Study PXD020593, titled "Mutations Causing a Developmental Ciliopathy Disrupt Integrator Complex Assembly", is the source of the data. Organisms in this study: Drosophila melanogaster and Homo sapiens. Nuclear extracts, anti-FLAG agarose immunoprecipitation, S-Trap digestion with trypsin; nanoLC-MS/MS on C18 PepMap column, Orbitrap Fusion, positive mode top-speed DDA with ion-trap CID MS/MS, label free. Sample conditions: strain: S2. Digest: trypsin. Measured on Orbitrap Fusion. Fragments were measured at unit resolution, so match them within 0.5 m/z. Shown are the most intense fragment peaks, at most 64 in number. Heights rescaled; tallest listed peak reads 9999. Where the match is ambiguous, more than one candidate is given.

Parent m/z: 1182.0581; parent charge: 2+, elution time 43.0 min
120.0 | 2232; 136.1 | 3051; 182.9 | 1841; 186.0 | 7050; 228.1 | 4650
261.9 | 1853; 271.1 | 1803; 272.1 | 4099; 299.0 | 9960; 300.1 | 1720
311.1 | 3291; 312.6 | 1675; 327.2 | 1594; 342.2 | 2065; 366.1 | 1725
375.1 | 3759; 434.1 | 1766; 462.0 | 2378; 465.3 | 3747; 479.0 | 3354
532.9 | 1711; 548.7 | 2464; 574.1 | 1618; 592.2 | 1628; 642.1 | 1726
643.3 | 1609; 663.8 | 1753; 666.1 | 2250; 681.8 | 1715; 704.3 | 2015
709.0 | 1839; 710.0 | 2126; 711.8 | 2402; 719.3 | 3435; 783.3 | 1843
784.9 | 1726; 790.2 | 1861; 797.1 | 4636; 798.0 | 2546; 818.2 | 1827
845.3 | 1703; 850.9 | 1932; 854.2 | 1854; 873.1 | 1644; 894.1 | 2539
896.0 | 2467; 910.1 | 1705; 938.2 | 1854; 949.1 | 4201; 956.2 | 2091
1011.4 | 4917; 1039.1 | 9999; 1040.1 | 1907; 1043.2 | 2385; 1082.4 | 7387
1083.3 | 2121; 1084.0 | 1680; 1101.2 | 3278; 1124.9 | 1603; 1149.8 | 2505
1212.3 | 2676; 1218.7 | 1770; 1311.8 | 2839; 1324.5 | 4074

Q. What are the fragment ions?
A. 261.9 -> y2, 375.1 -> y3, 666.1 -> y5, 797.1 -> y6, 1011.4 -> y8, 1082.4 -> y9, 1324.5 -> y11, 186.0 -> b2, 299.0 -> b3, 592.2 -> b5-NH3, 271.1 -> a3, 434.1 -> a4, 120.0 -> immonium F, 136.1 -> immonium Y, 798.0 -> y6 13C, 1083.3 -> y9 13C

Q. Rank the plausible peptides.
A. ANIYFTDDVIEATIMC[Carbamidomethyl]MISR
Estimated confidence: 0.99

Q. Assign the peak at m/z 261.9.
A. It is y2 at m/z 261.9: the last 2 residues (SR), charge 1+.

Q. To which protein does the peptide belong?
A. Protein lin-54 homolog (mip120, A1Z9E2, Drosophila melanogaster), residues 882 to 901 (other genes whose proteins hold it: 1).

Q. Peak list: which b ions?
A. b2 and b3.